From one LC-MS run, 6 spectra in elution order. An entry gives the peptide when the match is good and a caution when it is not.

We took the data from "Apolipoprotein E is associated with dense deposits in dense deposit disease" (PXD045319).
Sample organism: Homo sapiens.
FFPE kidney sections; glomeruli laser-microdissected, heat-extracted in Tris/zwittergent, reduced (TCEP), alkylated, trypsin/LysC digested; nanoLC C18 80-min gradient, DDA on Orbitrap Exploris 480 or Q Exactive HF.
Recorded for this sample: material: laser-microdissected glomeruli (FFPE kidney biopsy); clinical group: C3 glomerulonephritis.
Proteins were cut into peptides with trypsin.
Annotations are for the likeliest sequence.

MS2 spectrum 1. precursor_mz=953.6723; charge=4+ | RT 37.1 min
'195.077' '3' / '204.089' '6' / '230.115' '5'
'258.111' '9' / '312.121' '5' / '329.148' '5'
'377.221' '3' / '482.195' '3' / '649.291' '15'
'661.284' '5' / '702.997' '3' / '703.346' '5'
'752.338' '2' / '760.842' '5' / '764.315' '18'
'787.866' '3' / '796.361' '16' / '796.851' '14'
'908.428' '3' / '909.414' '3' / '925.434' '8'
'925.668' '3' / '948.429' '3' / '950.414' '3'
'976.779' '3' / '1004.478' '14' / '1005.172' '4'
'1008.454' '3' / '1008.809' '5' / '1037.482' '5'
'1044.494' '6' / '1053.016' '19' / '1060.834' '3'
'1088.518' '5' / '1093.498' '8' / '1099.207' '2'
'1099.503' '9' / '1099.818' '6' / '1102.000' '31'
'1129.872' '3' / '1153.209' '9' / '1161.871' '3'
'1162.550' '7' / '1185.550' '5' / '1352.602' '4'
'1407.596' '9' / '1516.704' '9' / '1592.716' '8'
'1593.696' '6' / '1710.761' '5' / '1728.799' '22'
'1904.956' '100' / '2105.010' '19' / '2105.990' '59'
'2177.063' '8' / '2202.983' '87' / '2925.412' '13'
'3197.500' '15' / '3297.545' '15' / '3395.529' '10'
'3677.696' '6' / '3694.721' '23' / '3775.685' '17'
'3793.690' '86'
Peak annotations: 649.291 y7; 764.315 y8 +D; 1516.704 y15; 1728.799 y17 +PD; 2202.983 y21; 1102.000 y21++; 796.361 y23+++ +LA; 1008.454 y29+++; 1037.482 y30+++ +S; 1161.871 y34+++; 1185.550 y35+++ +A; 258.111 b2 +QE; 329.148 b3 +A; 950.414 b27+++; 1710.761 y17-H2O; 1004.478 y20-H3PO4++; 2105.010 y21-H3PO4; 1053.016 y21-H3PO4++; 1093.498 y21-NH3++; 1088.518 y22-H3PO4++; 2925.412 y29-H3PO4; 3197.500 y32-H3PO4; 312.121 b3-NH3; 661.284 b13-NH3++; 1407.596 b14-H2O; 760.842 b15-H2O++; 1592.716 b16-NH3; 796.851 b16-NH3++; 1099.503 b22-H3PO4++; 3395.529 b34-H3PO4; 230.115 a2
Top candidate: QEASTGQSPEDHASLAPPLS(ph)PDHSSLEAKDGESGGSR
Assignment confidence: likely

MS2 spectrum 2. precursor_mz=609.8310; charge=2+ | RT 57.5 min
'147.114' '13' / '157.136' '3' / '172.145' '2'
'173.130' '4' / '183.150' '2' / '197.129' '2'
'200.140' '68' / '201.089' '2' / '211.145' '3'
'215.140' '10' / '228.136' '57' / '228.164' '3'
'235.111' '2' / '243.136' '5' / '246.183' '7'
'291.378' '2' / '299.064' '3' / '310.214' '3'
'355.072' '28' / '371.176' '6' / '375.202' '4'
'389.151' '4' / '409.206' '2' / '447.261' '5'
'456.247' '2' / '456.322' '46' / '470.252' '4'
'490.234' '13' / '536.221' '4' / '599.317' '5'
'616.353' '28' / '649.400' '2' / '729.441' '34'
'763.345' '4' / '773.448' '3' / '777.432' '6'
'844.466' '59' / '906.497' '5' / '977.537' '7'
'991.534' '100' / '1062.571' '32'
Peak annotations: 147.114 y1 +K; 246.183 y2 +V; 456.322 y4 +PL; 616.353 y5 +C(cam); 729.441 y6 +I; 844.466 y7 +D; 991.534 y8 +F; 1062.571 y9 +A; 228.136 b2 +K(fo)A; 375.202 b3 +F; 490.234 b4 +D; 763.345 b6 +IC(cam); 200.140 a2; 183.150 PL-CO internal; 211.145 PL internal; 310.214 PLV internal; 371.176 IC(cam)P internal; 389.151 DIC(cam) internal; 536.221 FDIC(cam) internal
Top candidate: K(fo)AFDIC(cam)PLVK
Assignment confidence: probable
Calculated mass: 1217.6478 Da | Error: -0.3 ppm | Explained intensity: 82% | Backbone bonds with an ion: 8 of 9 | Taxon: Homo sapiens

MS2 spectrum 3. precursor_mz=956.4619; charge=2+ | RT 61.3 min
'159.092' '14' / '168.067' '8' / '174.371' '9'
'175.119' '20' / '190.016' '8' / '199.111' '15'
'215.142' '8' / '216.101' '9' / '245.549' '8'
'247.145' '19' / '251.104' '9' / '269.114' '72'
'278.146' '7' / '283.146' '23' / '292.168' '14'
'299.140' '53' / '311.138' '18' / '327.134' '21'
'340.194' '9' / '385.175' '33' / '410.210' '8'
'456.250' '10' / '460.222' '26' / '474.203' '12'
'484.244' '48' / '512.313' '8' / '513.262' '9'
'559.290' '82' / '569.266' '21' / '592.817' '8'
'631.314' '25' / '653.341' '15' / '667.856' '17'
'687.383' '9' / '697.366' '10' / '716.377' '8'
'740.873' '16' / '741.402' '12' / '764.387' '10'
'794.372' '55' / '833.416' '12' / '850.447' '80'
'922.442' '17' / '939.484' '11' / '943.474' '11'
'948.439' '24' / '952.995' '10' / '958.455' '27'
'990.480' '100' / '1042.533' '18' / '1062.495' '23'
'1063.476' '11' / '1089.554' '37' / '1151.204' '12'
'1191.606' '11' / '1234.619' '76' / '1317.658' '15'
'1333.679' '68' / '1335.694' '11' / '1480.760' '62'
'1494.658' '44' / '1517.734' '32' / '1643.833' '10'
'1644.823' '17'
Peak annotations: 269.114 y2 +YS; 1062.495 y9; 292.168 b2 +YK; 850.447 b7; 1234.619 b11; 1333.679 b12 +V; 1480.760 b13 +F; 740.873 b13++; 1643.833 b14 +Y; 251.104 y2-H2O; 833.416 b7-NH3; 385.175 PTGE internal; 410.210 VFY internal; 460.222 PFSQ internal; 474.203 FYY internal; 484.244 PTGEV internal; 559.290 PFSQV internal; 631.314 PTGEVF internal; 1644.823 b14 M+1
Top candidate: YKPFSQVPTGEVFYYS
Assignment confidence: probable
Calculated mass: 1910.9091 Da | Error: +0.1 ppm | Explained intensity: 45% | Backbone bonds with an ion: 6 of 15

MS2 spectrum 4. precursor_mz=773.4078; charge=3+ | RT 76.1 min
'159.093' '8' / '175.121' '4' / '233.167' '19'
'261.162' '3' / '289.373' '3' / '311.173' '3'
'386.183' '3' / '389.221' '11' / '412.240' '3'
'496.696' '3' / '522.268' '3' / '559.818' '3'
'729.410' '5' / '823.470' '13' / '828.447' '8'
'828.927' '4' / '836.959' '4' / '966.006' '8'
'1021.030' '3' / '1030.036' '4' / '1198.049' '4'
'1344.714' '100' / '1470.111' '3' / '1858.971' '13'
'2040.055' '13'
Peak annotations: 175.121 y1 +R; 559.818 y9++; 1344.714 y11 +PE; 729.410 y12++ +L; 836.959 y14++ +QS; 1858.971 y15 +W; 261.162 b2 +FI; 389.221 b3 +Q; 828.447 y14-NH3++; 2040.055 y17-H2O; 1021.030 y17-NH3++; 233.167 a2; 159.093 imm(W)
Top candidate: FIQAWQSLPEFGITH(cam)FIAR
Assignment confidence: unlikely

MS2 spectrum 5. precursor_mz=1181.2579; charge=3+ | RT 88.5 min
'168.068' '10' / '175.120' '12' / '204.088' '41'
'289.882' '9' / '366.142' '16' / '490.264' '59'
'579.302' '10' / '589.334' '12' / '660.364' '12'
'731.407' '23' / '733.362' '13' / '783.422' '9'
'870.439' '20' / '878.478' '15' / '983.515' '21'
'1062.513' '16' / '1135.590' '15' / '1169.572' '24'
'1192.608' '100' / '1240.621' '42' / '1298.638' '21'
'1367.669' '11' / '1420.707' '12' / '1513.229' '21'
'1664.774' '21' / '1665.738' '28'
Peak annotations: 175.120 y1 +R; 490.264 y4 +SLD; 589.334 y5 +V; 660.364 y6 +A; 731.407 y7 +A; 878.478 y8 +F; 1135.590 y10 +EQ; 1192.608 y11 +G; 1420.707 y13 +DI; 1664.774 y15 +DE; 579.302 b4; 870.439 b6 +YQ; 983.515 b7 +L; 1169.572 b9 +GE; 1240.621 b10 +A; 733.362 b13++ +GPA
Top candidate: (cam)-VHWVYQLGEAGPAVLSIDEDIGEQFAAVSLDR
Assignment confidence: unlikely
Other candidates: VH(cam)WVYQLGEAGPAVLSIDEDIGEQFAAVSLDR (unlikely)
The peaks do not settle the modification site.

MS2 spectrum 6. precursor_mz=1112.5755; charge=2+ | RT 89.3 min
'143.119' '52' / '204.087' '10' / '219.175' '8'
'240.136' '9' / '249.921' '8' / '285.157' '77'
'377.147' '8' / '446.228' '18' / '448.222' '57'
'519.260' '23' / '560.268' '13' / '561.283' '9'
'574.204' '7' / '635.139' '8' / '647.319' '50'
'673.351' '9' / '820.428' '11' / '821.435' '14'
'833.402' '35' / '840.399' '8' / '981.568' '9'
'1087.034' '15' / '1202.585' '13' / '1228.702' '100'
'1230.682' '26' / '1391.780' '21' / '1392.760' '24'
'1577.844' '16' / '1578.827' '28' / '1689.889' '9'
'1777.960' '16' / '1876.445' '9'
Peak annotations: 446.228 y4; 560.268 y5 +N; 673.351 y6 +L; 820.428 y7 +F; 1228.702 y11; 1391.780 y12 +Y; 1577.844 y13 +W; 285.157 b2 +(cam)-LN; 448.222 b3 +Y; 519.260 b4 +A; 647.319 b5 +Q; 833.402 b6 +W; 143.119 a1
Top candidate: (cam)-LNYAQWYPIVVFLNPDSK
Assignment confidence: likely